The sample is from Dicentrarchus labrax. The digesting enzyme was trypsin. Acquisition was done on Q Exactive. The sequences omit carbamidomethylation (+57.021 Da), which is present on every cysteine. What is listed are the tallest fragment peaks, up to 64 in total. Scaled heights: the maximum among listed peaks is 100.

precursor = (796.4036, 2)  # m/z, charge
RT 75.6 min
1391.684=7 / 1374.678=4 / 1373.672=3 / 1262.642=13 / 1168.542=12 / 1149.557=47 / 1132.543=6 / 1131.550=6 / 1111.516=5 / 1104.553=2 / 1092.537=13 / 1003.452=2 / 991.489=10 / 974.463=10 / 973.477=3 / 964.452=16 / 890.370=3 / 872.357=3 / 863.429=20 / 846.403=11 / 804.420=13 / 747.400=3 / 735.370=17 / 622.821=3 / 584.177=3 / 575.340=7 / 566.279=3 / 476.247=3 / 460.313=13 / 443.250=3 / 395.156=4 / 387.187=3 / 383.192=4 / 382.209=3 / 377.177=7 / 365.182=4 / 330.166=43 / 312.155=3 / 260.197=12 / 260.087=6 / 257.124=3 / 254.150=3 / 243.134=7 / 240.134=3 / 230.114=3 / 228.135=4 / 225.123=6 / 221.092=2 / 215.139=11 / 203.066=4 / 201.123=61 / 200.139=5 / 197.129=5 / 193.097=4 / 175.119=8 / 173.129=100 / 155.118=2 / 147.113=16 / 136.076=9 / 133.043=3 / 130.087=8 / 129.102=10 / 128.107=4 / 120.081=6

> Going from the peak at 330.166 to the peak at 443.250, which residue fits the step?
A difference of 113.084 is observed; it matches leucine or isoleucine (L/I), residue mass 113.084.

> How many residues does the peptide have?
14 residues.

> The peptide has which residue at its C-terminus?
Lysine (K).

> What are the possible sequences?
SIELGTQQCDSILK, 0.99

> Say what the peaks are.
y1-H2O	129.102
y1-NH3	130.087
immonium C(cam)	133.043
y1	147.113
a2	173.129
b2	201.123
internal-DS	203.066
internal-IE-CO	215.139
internal-IE-H2O	225.123
internal-TQ	230.114
internal-IE	243.134
internal-QQ	257.124
y2	260.197
b3-H2O	312.155
b3	330.166
b4	443.250
y4	460.313
y10-H2O++	566.279
y5	575.340
y11-H2O++	622.821
y6	735.370
y7-NH3	846.403
y7	863.429
y8-H2O	973.477
y8-NH3	974.463
y8	991.489
y9	1092.537
y10-H2O	1131.550
y10-H2O M+1	1132.543
y10	1149.557
y11	1262.642
y12-H2O	1373.672
y12-H2O M+1	1374.678
y12	1391.684

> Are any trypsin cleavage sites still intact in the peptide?
It has none.